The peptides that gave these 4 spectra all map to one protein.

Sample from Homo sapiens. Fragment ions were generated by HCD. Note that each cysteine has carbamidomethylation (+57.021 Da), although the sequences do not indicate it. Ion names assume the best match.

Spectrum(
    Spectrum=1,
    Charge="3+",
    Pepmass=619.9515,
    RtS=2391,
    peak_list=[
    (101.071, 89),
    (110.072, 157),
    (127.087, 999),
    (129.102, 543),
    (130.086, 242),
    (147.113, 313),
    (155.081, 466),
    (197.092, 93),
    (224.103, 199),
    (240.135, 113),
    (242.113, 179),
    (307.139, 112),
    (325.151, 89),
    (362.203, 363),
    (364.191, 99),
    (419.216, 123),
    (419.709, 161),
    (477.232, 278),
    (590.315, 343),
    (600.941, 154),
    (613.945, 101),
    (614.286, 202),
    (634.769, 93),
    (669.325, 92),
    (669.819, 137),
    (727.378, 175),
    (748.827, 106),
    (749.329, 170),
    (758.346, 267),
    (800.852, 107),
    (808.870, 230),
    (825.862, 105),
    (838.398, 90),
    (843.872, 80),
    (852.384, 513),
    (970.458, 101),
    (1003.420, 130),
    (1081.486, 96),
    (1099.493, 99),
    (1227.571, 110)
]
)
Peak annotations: y1 = 147.113, y3 = 362.203, y4 = 477.232, y5 = 590.315, y6 = 727.378, y6(2+) = 364.191, y8 = 970.458, y9 = 1099.493, y12(2+) = 758.346, y13(2+) = 808.870, y14(2+) = 852.384, y15(3+) = 600.941, b2 = 155.081, b3 = 242.113, b9 = 1003.420, b11(2+) = 634.769, b13(2+) = 748.827, y1-H2O = 129.102, y1-NH3 = 130.086, y7-NH3 = 838.398, y7-H2O(2+) = 419.216, y7-NH3(2+) = 419.709, y9-H2O = 1081.486, y11-H2O(2+) = 669.325, y11-NH3(2+) = 669.819, y14-NH3(2+) = 843.872, b3-H2O = 224.103, b4-H2O = 325.151, a2 = 127.087, precursor-H2O(3+) = 613.945, imm(Q) = 101.071, imm(H) = 110.072, b13(2+) iso1 = 749.329
What it could be:
#1 GPSTCQKEN[Deamidated]QHLDSQK [90%]
#2 GPSTCQKENQ[Deamidated]HLDSQK [5%]
The site of the modification is ambiguous.

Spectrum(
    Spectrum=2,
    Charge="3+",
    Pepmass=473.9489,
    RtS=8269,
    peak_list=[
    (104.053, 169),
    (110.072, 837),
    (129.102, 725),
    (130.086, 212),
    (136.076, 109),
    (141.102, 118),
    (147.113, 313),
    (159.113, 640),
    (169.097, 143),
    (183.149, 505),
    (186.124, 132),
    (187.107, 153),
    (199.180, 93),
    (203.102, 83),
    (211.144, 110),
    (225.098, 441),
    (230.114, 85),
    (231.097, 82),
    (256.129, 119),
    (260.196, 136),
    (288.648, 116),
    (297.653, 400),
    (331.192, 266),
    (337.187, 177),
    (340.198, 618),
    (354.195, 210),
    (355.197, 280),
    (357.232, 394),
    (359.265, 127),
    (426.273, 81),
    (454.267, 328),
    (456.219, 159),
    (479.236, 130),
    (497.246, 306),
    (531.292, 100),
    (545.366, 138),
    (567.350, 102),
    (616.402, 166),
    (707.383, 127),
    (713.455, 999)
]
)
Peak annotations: y1 = 147.113, y2 = 260.196, y3 = 359.265, y5 = 545.366, y6 = 616.402, y7 = 713.455, y7(2+) = 357.232, b2 = 225.098, b5 = 497.246, b6(2+) = 297.653, b7 = 707.383, b7(2+) = 354.195, b11(2+) = 531.292, y1-H2O = 129.102, y1-NH3 = 130.086, b5-H2O = 479.236, b6-H2O(2+) = 288.648, int(PA-CO) = 141.102, int(SV-CO) = 159.113, int(PA) = 169.097, int(PI-CO) = 183.149, int(GK) = 186.124, int(SV) = 187.107, int(PI) = 211.144, int(PAS) = 256.129, int(PASV) = 355.197, int(PASVV) = 454.267, int(PASVVL) = 567.350, imm(H) = 110.072
What it could be:
#1 HSSGKPIPASVVLK [99%]

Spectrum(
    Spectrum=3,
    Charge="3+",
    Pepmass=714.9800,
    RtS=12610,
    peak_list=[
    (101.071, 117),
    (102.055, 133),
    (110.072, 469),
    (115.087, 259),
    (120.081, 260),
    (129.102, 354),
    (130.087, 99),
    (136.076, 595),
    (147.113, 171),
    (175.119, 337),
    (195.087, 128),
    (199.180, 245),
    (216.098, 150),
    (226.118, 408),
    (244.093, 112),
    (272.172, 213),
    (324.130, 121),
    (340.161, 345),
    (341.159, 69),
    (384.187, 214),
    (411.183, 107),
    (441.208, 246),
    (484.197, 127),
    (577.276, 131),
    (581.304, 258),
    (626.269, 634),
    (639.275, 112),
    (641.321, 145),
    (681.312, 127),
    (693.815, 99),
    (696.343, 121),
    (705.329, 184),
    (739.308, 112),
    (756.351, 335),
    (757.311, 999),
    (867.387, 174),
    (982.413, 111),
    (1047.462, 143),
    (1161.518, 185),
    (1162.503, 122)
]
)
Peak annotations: y3 = 384.187, y4 = 441.208, y6 = 641.321, y7 = 756.351, y9 = 1047.462, y10 = 1161.518, y12(2+) = 693.815, b3 = 411.183, b6 = 626.269, b7 = 757.311, b9 = 982.413, y8-NH3 = 867.387, int(GH) = 195.087, int(SGA) = 216.098, int(PQ) = 226.118, int(QD) = 244.093, int(GHE) = 324.130, int(PQN) = 340.161, imm(Q) = 101.071, imm(E) = 102.055, imm(H) = 110.072, imm(Y) = 136.076
What it could be:
#1 CIHSGAMPQNYQDSLGHEV [99%]

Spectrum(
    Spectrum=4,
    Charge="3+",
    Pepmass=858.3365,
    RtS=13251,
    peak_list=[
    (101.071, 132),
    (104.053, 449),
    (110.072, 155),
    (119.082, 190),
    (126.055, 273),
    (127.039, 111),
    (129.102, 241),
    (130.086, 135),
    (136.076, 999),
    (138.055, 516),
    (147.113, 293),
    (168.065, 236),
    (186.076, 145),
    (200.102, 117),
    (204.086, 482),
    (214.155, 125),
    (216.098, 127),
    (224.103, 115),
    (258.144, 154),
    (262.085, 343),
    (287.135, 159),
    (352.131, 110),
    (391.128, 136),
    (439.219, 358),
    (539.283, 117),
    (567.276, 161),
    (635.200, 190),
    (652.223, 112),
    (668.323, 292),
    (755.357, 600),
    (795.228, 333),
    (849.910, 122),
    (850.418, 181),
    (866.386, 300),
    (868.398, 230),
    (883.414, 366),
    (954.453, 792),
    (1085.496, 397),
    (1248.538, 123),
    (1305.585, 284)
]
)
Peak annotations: y1 = 147.113, y3 = 439.219, y4 = 567.276, y5 = 668.323, y6 = 755.357, y7 = 883.414, y8 = 954.453, y9 = 1085.496, y11 = 1305.585, b2 = 262.085, b3 = 391.128, b5 = 635.200, b6 = 795.228, y1-H2O = 129.102, y1-NH3 = 130.086, y2-H2O = 258.144, y7-NH3 = 866.386, int(AQ) = 200.102, int(QS) = 216.098, int(AQS) = 287.135, int(MGY) = 352.131, imm(Q) = 101.071, imm(M) = 104.053, imm(Y) = 136.076
What it could be:
#1 TCEEDCPGSTMGYMAQSTQYEK [99%]

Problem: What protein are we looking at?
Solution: A-kinase anchor protein 4 (AKAP4, Q5JQC9).

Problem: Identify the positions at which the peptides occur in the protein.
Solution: HSSGKPIPASVVLK (355-368), TCEEDCPGSTMGYMAQSTQYEK (565-586), GPSTCQKENQHLDSQK (608-623), CIHSGAMPQNYQDSLGHEV (741-759).

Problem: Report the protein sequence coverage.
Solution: 8% of the sequence (71 out of 854 residues).